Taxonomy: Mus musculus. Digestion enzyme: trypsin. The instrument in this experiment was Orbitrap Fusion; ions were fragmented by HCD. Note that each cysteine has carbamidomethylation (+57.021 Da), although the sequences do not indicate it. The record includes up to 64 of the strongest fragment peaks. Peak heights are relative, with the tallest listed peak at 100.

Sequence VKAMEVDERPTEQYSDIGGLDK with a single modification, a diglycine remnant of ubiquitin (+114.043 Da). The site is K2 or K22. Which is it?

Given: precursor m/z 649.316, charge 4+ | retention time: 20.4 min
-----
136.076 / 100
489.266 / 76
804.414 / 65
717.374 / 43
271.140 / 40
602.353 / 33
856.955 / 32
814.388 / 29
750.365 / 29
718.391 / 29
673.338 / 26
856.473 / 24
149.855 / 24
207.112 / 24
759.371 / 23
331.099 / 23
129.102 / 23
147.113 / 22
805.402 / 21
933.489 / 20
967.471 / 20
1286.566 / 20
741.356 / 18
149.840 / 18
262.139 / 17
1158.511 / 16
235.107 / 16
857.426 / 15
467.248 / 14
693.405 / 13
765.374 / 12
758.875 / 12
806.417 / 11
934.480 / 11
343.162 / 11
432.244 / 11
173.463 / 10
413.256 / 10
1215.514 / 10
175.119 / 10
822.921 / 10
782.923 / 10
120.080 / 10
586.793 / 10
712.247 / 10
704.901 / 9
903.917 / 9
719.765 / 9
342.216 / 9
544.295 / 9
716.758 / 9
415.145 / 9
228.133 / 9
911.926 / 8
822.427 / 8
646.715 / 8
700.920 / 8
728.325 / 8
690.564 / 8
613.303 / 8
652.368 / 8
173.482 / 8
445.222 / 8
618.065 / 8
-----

Modification site K2, peptide VK[+114.0429]AMEVDERPTEQYSDIGGLDK. Judged by y6 at 602.353, y7 at 717.374 and y8 at 804.414, the fit is to K2 and not to K22.

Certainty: very strong, 99%
Ions assigned: y1-H2O = 129.102; imm. Y = 136.076; y1 = 147.113; int. IGG = 228.133; y2 = 262.139; b2 = 342.216; int. DIGG = 343.162; b3 = 413.256; y4 = 432.244; int. K[+114.0429]AM = 445.222; y5 = 489.266; b4 = 544.295; b9++ = 586.793; y6 = 602.353; b5 = 673.338; y7 = 717.374; b12-H2O++ = 741.356; b12++ = 750.365; y8 = 804.414; b13++ = 814.388; y16++ = 911.926; y9 = 967.471